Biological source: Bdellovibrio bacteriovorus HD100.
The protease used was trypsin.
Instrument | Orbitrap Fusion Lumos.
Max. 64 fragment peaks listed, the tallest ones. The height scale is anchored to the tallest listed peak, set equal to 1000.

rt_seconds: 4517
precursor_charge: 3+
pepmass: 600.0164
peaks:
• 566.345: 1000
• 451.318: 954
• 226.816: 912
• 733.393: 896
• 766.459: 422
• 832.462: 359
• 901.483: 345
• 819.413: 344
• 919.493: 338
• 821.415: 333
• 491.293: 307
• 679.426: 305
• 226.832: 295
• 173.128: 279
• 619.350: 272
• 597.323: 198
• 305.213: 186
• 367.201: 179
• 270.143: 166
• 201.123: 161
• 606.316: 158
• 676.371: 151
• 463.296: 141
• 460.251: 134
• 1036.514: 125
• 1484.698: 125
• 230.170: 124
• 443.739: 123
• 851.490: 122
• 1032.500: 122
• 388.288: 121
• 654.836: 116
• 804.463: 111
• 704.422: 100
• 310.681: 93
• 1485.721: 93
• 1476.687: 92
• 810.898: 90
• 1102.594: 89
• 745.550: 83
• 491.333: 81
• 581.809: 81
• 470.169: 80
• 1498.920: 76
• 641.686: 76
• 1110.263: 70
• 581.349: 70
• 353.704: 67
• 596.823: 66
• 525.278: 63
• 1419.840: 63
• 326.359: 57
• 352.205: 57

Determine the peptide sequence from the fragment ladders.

The precursor's neutral mass is 1797.027 Da, given m/z 600.0164 and charge 3+.

y ladder from the C-terminus, baseline water + proton = 19.018:
y1 451.318: +432.300 = K(+304.21)
y2 566.345: +115.027 = D
y3 679.426: +113.081 = L/I
y4 766.459: +87.033 = S
From the final y ion to the full peptide (MH+): 1031.58 = a gap that this step does not resolve

The b series is read from the N-terminus and starts from a proton (1.007):
b1 491.293: +490.286 = W with the terminal +304.21
b2 619.350: +128.057 = Q
b3 676.371: +57.021 = G
b4 733.393: +57.022 = G
b5 832.462: +99.069 = V
b6 919.493: +87.031 = S

The complement of y 766.459 lies 113.09 from b 919.493: L/I

The matched sequence, (tmtpro)-WQGGVSLSLDK(tmtpro), has a theoretical mass of 1797.028 Da. The masses do not tell L from I, so that choice is not read from the ladders.

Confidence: confident
Identified fragments:
173.128	int. SL-CO
201.123	int. SL
305.213	whole tag
451.318	y1+
463.296	a1+
491.293	b1+
566.345	y2+
619.350	b2+
676.371	b3+
679.426	y3+
733.393	b4+
766.459	y4+
804.463	a5+
832.462	b5+
901.483	b6-H2O+
919.493	b6+